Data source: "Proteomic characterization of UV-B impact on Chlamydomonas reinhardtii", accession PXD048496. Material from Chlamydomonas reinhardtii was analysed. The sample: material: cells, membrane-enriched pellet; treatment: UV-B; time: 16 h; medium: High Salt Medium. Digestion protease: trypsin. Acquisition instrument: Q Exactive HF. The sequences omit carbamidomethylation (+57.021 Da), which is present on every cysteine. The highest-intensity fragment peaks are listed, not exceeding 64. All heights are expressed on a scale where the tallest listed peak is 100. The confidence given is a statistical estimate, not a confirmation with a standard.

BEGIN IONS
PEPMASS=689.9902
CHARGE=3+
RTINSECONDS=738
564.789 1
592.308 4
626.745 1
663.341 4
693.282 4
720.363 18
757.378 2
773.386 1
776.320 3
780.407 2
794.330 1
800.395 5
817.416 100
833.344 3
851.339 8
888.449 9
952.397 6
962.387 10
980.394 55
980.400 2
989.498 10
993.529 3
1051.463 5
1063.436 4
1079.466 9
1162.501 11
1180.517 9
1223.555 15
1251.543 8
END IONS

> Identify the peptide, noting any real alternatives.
{"EYREDTGEVTAPGASQTTR": "near certain, 99%"}

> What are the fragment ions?
y5 (592.31); y6 (663.34); b5 (693.28); y7 (720.36); b6-H2O (776.32); b6 (794.33); y8-NH3 (800.40); y8 (817.42); b7-H2O (833.34); y9 (888.45); a8 (952.40); b8-H2O (962.39); b8 (980.39); y10 (989.50); a9 (1051.46); b9 (1079.47); b10-H2O (1162.50); b10 (1180.52); a11 (1223.56); b11 (1251.54)